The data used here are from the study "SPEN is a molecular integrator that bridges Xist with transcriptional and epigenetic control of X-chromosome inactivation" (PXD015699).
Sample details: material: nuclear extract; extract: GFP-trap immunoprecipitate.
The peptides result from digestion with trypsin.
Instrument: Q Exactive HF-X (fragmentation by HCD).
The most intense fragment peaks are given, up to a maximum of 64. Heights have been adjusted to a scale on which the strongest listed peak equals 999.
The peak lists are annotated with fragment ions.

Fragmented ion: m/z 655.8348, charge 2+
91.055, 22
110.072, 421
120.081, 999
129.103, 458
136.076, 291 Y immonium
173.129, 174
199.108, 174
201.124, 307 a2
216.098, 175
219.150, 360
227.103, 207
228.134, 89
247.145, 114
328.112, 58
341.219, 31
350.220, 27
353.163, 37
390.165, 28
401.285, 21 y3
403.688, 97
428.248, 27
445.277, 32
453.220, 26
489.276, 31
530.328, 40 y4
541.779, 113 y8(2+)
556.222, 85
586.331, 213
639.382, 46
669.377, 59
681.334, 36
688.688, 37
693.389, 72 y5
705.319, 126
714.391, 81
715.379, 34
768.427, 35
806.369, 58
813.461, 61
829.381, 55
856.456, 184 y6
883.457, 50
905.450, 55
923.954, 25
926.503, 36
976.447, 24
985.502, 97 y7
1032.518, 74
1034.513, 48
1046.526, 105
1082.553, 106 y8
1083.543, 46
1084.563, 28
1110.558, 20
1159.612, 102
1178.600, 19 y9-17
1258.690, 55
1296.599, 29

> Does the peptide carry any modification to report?
No, none.

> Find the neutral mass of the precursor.
It is 1309.655 Da, since (m/z − 1.00728) × 2 gives that value.

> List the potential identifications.
DLPEYYELIR
Estimated confidence: 0.99